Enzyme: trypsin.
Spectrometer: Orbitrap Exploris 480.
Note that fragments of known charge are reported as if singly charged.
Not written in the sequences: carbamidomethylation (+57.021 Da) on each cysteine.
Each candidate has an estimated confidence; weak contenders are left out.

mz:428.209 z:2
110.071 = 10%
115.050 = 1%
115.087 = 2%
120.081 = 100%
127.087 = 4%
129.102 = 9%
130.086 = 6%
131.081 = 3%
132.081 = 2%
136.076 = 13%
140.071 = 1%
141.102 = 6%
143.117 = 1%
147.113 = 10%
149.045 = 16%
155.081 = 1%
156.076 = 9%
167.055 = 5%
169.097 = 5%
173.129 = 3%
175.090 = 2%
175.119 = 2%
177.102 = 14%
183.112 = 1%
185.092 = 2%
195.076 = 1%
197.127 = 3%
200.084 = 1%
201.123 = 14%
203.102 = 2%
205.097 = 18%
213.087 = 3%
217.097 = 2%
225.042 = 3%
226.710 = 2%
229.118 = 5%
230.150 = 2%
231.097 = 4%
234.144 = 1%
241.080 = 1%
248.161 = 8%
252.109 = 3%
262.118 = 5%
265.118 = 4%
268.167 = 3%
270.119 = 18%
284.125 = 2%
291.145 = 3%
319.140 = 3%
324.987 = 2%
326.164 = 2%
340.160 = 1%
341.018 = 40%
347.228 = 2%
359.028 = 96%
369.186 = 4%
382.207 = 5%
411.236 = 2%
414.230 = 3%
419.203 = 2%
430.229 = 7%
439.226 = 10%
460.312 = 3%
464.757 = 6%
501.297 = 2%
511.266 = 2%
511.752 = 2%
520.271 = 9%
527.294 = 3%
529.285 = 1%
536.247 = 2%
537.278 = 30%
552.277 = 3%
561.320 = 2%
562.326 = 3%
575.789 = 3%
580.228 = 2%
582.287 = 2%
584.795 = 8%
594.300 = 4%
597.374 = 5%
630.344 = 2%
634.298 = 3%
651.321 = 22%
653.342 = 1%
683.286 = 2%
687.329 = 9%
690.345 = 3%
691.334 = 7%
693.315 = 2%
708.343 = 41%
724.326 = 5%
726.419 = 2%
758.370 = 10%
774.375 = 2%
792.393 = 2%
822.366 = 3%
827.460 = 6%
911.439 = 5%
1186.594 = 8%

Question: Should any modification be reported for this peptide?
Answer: Negative.

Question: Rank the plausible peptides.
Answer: FGGGPAVNH - 0.99

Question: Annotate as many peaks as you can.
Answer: imm. H 110.071, imm. F 120.081, y1 156.076, a2 177.102, b2 205.097, y2-H2O 252.109, b3 262.118, internal PAV 268.167, y2 270.119, a4 291.145, b4 319.140, y7²⁺ 326.164, y3 369.186, internal PAVN 382.207, precursor-H2O²⁺ 419.203, y5 537.278, y6 594.300, y7-NH3 634.298, y7 651.321, y8 708.343

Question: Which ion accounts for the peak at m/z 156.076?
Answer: The peak at m/z 156.076 is assigned to y1, which represents the last residue (H), charge 1+.

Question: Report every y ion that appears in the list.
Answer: y1, y2, y3, y5, y6, y7 and y8.

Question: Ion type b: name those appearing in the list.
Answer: b2, b3 and b4.

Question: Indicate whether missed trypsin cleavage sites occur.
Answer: Count: 0.